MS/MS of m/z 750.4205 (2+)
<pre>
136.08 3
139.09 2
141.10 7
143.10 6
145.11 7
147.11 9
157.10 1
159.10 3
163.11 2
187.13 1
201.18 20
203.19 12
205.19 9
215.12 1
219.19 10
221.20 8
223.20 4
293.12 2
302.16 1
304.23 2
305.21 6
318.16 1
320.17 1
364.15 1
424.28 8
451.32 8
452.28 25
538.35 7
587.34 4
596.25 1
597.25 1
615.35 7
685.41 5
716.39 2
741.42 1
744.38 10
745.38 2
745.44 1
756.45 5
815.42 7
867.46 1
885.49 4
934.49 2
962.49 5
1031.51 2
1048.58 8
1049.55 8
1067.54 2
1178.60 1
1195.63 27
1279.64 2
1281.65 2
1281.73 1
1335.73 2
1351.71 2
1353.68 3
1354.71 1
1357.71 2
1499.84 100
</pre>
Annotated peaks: 451.32 -> y1 | 538.35 -> y2 | 685.41 -> y3 | 756.45 -> y4 | 885.49 -> y5 | 1048.58 -> y6 | 452.28 -> b1 | 615.35 -> b2 | 744.38 -> b3 | 815.42 -> b4 | 962.49 -> b5 | 1031.51 -> b6-H2O | 424.28 -> a1 | 587.34 -> a2 | 716.39 -> a3 | 934.49 -> a5 | 741.42 -> prec-H2O++ | 1499.84 -> prec | 364.15 -> internal-YEA | 136.08 -> imm. Y
Call: [+304.2054]-FYEAFSK[+304.2054]
Posterior probability: 0.99
Molecular formula: C58[13C]14H106N14[15N]2O18
Precursor error: -1.1 ppm
Matched intensity: 55%
Backbone bonds with an ion: 6 of 6
Observed mass: 1498.826 Da

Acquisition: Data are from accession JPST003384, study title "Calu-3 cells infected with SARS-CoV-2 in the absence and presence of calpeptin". Sample species: Homo sapiens. Conditions of this sample: strain: Calu-3; material: cells. Protein cleavage by trypsin. Tandem mass spectra were obtained on TripleTOF 5600.